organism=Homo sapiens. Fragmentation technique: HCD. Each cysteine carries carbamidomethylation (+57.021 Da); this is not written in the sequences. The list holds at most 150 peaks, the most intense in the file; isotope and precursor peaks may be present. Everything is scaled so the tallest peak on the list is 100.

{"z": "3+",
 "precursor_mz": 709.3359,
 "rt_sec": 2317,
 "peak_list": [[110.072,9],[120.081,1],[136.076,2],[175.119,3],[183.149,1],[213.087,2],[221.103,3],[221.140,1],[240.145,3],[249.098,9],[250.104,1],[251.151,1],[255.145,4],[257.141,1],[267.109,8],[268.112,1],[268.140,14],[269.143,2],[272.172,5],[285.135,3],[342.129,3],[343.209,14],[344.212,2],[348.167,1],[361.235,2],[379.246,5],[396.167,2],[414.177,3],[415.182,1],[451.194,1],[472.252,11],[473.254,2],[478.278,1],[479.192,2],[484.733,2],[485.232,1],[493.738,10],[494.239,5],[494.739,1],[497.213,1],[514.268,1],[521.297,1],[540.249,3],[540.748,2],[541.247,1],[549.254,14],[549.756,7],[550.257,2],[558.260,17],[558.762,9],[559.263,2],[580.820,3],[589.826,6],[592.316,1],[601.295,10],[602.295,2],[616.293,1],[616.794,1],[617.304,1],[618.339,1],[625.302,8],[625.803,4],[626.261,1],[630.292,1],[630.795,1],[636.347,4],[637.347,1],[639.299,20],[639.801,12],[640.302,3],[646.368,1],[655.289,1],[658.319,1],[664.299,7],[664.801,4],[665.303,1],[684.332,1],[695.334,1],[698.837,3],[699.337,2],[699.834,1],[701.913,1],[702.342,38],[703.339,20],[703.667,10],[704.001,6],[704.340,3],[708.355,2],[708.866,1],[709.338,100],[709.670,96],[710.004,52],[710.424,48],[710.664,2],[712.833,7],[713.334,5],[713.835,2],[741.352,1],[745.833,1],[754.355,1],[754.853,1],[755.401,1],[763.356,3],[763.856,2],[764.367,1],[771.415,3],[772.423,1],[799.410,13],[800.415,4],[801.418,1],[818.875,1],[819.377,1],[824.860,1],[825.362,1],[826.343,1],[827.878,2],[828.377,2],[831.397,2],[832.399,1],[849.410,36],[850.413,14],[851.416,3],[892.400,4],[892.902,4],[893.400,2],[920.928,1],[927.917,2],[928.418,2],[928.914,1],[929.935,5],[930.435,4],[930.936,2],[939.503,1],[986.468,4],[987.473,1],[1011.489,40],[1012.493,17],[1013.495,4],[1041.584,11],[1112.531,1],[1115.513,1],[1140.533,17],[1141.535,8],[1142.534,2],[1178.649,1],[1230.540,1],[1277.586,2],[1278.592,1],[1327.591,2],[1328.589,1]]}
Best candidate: [Gln->pyro-Glu]-QRPLGTYPDEHFTEEAPR
Chance of being right: 0.99
Modifications: cyclisation to pyroglutamate on the N-terminus; Monoisotopic mass: 2124.9865 Da; Precursor error: -0.3 ppm; Cleavages seen: 14 of 17; Observed mass: 2124.986 Da; Order not fixed by the main ion series: Q1-R2, P3-L4, G5-T6
Annotation: precursor(3+) 709.338, precursor(3+) M+1 709.670, precursor(3+) M+2 710.004, b(9) 1011.489, y(6) 702.342, y(7) 849.410, b(11)(2+) 639.299, y(6) M+1 703.339, b(9) M+1 1012.493, b(10) 1140.533, y(9)(2+) 558.260, y(9)-H2O(2+) 549.254, y(3) 343.209, b(2) 268.140, y(7) M+1 850.413, b(7) 799.410, b(11)(2+) M+1 639.801, y(4) 472.252, y(5) 601.295, y(8)(2+) 493.738, Imm-H 110.072, y(9)(2+) M+1 558.762, EH-H2O internal 249.098, EH internal 267.109, b(10) M+1 1141.535, y(11)(2+) 664.299, b(12)(2+) 712.833, y(9)-H2O(2+) M+1 549.756, y(2) 272.172, y(16)(2+) 929.935, b(12)(2+) M+1 713.334, y(8)(2+) M+1 494.239, b(9) M+2 1013.495, b(7) M+1 800.415, b(15)(2+) M+1 892.902, y(16)(2+) M+1 930.435, b(15)(2+) 892.400, y(11)(2+) M+1 664.801, y(8) 986.468, y(2)-NH3 255.145, b(6) 636.347, y(6) M+2 704.340, b(11)(2+) M+2 640.302, PDE internal 342.129, EHF internal 414.177, y(1) 175.119, y(7) M+2 851.416, a(7) 771.415, b(13)(2+) 763.356, HF internal 285.135, a(2) 240.145, b(14)(2+) 827.878, y(11) 1327.591, y(5) M+1 602.295, b(10) M+2 1142.534, y(4) M+1 473.254, y(9)(2+) M+2 559.263, y(16)(2+) M+2 930.936, b(14)(2+) M+1 828.377, Imm-Y 136.076, y(3) M+1 344.212, y(8)-H2O(2+) 484.733, PD internal 213.087, b(11) 1277.586, b(12)(2+) M+2 713.835, EHF-H2O internal 396.167, b(13)(2+) M+1 763.856, PDEH internal 479.192, y(9)-H2O(2+) M+2 550.257, b(15)(2+) M+2 893.400, y(7)-H2O 831.397, b(16)(2+) 927.917, b(2) M+1 269.143, b(16)(2+) M+1 928.418, b(11)-H2O(2+) 630.292, a(10) 1112.531, y(8) M+1 987.473, Imm-F 120.081, y(11) M+1 1328.589, b(13)-H2O(2+) 754.355, y(12)(2+) 745.833, y(14)(2+) 824.860, b(13)-H2O(2+) M+1 754.853, b(14)-H2O(2+) M+1 819.377, PDEHF internal 626.261, y(14)(2+) M+1 825.362, y(6)-H2O 684.332, b(6)-H2O 618.339, a(7) M+1 772.423, EH internal M+1 268.112, y(11)(2+) M+2 665.303, b(14)-H2O(2+) 818.875, y(8)(2+) M+2 494.739, b(11) M+1 1278.592, b(3)-NH3 348.167, y(9) 1115.513, b(11)-H2O(2+) M+1 630.795, y(8)-H2O(2+) M+1 485.232, b(7) M+2 801.418, y(10) 1230.540, HF-CO internal 257.141, b(6) M+1 637.347, b(4) 478.278, y(16)-H2O(2+) 920.928, y(11)-H2O(2+) 655.289, y(7)-H2O M+1 832.399, EH-H2O internal M+1 250.104, EHF internal M+1 415.182, b(16)(2+) M+2 928.914